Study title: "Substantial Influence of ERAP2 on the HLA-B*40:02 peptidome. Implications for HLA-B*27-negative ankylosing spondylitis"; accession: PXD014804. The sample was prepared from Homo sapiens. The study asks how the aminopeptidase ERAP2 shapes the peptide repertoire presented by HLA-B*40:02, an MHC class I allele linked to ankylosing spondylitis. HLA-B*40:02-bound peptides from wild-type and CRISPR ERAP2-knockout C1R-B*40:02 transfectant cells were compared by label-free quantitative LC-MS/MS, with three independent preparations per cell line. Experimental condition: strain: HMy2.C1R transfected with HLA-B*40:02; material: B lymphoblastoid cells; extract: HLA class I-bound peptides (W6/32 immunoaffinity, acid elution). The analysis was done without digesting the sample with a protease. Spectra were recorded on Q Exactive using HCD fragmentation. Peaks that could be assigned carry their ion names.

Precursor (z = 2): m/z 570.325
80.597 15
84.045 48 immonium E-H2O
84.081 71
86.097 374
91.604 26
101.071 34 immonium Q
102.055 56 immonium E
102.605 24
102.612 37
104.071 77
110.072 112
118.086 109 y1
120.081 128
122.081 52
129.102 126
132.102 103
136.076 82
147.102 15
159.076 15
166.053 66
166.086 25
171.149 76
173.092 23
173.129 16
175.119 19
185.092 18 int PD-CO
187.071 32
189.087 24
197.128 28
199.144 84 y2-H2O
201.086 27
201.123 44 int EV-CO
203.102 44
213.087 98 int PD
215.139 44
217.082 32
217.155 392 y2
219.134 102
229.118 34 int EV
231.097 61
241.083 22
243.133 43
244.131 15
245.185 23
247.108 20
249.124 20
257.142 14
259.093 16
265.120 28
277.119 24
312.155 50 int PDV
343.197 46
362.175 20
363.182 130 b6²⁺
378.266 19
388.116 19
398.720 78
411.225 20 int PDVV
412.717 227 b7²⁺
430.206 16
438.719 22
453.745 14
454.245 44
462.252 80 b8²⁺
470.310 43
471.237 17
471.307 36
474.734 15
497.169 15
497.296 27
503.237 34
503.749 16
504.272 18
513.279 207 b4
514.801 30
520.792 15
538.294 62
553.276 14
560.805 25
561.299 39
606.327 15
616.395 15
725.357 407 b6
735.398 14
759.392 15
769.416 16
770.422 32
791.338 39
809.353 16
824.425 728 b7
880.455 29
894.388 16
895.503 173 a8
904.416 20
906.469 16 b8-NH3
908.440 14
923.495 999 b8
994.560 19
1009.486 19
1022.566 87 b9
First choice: REVQPDVVVV
Confidence in the match: almost certain, 99%
Lower-ranked matches: none
Chemical formula: C50H86N14O16; Theoretical neutral mass: 1138.6346 Da; Matched intensity: 57%; Organism: Homo sapiens; Residues the ladder does not order: R1-Q4, P5-D6